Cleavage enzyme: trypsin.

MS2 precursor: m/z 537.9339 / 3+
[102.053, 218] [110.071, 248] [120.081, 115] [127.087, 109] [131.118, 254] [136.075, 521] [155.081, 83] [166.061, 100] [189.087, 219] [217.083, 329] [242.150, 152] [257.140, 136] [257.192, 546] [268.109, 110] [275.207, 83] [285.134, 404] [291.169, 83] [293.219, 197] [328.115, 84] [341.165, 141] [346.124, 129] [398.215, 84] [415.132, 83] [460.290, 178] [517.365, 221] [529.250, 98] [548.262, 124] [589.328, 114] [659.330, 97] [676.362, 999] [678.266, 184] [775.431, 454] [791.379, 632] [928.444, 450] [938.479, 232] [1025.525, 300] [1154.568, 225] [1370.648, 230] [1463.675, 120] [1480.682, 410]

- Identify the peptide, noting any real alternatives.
  IQSEESYVSEANKK (99%)

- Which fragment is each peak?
    136.075 Imm-Y
  189.087 internal SE-CO
  217.083 internal SE
  242.150 b2
  275.207 y2
  328.115 internal SEE-H2O
  346.124 internal SEE
  460.290 y4
  589.328 y5
  659.330 y6-NH3
  676.362 y6
  775.431 y7
  1025.525 y9
  1154.568 y10
  1370.648 y12
  1480.682 y13-H2O

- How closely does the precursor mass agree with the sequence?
  Calculated m/z 537.9335 implies an error of +0.7 ppm.